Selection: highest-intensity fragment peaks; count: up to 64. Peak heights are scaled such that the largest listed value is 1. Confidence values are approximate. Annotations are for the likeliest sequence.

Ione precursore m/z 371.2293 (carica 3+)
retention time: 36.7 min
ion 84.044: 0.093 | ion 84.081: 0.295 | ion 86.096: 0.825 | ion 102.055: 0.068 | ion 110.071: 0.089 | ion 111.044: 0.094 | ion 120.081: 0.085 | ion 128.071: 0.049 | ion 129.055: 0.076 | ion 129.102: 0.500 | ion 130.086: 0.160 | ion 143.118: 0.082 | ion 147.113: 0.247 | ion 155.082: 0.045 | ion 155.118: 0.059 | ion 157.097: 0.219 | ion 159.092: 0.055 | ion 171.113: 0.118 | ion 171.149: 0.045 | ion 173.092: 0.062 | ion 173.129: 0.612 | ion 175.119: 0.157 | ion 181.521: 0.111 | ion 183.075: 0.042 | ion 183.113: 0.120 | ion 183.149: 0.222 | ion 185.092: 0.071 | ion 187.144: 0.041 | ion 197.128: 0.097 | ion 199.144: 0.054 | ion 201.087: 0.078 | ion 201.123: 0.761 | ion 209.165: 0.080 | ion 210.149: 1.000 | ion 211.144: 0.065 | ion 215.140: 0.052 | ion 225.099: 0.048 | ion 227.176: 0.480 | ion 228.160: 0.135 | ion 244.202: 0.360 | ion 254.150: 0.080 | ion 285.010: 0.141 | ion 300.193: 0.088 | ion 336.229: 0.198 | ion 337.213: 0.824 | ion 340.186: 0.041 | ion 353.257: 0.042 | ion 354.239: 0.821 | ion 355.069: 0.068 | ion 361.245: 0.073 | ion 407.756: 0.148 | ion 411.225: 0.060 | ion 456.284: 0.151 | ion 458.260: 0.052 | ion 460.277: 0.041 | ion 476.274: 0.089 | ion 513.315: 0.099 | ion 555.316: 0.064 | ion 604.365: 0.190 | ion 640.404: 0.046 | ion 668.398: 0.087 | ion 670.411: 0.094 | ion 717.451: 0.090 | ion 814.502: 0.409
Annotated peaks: 147.113 -> y1 +K, 361.245 -> y3 +TL, 476.274 -> y4 +D, 604.365 -> y5 +K, 717.451 -> y6 +I, 814.502 -> y7 +P, 407.756 -> y7^2+, 456.284 -> y8^2+ +P, 201.123 -> b2 +LS, 129.102 -> y1-H2O, 130.086 -> y1-NH3, 458.260 -> y4-H2O, 183.113 -> b2-H2O, 173.129 -> a2, 555.316 -> internal-PIKDT, 668.398 -> internal-PIKDTL, 84.081 -> Imm-K-NH3, 86.096 -> Imm-L/I
Top hit: LSPPIKDTLK
Match probability: 0.99
Bond coverage: 7 of 9; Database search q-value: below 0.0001; Protein: Calreticulin family protein (TGME49_310320, A0A125YME5); Position in protein: 258-267; Organism: Toxoplasma gondii; Measured neutral mass: 1110.666 Da; Residues whose order the peaks leave open: L1-S2, T8-L9

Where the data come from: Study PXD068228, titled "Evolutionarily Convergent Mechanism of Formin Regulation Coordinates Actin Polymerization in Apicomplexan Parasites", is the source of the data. Source species: Toxoplasma gondii ME49. Sample details: strain: ME49; extract: in-gel tryptic digest. Digestion protease: trypsin. The mass spectrometer was Orbitrap Eclipse.